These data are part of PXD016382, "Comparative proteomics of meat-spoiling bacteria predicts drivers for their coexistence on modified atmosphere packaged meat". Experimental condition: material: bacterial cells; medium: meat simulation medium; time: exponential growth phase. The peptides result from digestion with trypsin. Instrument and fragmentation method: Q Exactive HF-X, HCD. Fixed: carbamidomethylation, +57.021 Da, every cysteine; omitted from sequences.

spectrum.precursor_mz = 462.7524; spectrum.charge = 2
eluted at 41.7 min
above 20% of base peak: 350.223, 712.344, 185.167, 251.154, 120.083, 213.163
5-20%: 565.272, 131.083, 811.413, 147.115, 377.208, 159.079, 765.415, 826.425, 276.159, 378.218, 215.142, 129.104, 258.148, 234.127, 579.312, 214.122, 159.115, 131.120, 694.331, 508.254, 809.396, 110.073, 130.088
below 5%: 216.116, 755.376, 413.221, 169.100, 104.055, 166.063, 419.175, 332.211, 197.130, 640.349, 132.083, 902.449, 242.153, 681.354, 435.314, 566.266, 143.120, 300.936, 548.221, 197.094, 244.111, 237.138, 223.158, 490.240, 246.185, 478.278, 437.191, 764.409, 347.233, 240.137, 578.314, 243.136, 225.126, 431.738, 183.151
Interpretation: IVFGMTEK - 0.99
Elemental formula: C42H69N9O12S
Theoretical neutral mass: 923.4786 Da
Precursor mass error: +12.5 ppm
Bond coverage: 7 of 7
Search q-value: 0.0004
Identified fragments: 104.055 = Imm-M | 120.083 = Imm-F | 129.104 = y_1-H2O | 130.088 = y_1-NH3 | 147.115 = y_1 | 185.167 = a_2 | 213.163 = b_2 | 258.148 = y_2-H2O | 276.159 = y_2 | 377.208 = y_3 | 437.191 = int FGMT | 490.240 = y_4-H2O | 508.254 = y_4 | 565.272 = y_5 | 694.331 = y_6-H2O | 712.344 = y_6 | 811.413 = y_7
Apparently also in the isolation window: LQELFDVQHEK/3 at m/z 462.58, with 242.153 = b_2 | 413.221 = y_3 | 640.349 = y_5 | 755.376 = y_6 | 902.449 = y_7